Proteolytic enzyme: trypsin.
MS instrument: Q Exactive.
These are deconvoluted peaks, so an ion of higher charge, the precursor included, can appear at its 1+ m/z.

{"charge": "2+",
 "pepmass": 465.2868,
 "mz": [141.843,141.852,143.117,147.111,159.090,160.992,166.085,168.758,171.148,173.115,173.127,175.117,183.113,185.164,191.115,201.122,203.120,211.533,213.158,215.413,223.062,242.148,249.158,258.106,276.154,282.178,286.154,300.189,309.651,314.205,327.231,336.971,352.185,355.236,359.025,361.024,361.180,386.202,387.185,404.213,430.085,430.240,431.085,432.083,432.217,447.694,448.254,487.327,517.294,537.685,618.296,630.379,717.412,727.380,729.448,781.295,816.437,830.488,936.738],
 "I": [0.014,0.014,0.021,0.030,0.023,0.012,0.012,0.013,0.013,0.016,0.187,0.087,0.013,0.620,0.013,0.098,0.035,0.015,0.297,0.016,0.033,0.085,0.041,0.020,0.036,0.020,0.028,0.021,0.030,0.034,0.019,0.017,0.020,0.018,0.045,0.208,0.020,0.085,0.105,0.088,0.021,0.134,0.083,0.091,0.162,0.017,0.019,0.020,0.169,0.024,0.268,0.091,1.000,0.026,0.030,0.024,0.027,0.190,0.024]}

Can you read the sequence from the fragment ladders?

Precursor m/z = 465.2868, charge = 2+, neutral mass = 928.559 Da.

From the C-terminus, the y series, with water plus one proton (19.018) as its origin:
y1 147.111: +128.093 = K
y2 276.154: +129.043 = E
y3 404.213: +128.059 = Q
y4 517.294: +113.081 = L/I
y5 630.379: +113.085 = L/I
y6 717.412: +87.033 = S
y7 830.488: +113.076 = L/I
Intact peptide (MH+) less the final y ion: 99.08 = V

b ions in order from the N-terminus, measured from a proton (1.007):
b2 213.158: +212.151 = a gap (could be L/I + V, in either order)
b3 300.189: +87.031 = S

The sequence assigned to this spectrum is VLSLLQEK, and its computed mass is 928.559 Da. Note that the steps do not separate L from I.

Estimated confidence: 99%
Ions assigned:
717.412: y6
185.164: a2
213.158: b2
830.488: y7
173.127: int LS-28
517.294: y4
387.185: y3-17
201.122: int LS
630.379: y5
404.213: y3
242.148: int LQ
386.202: y3-18
276.154: y2
314.205: int LSL
147.111: y1
300.189: b3
258.106: int QE
282.178: b3-18
183.113: int LS-18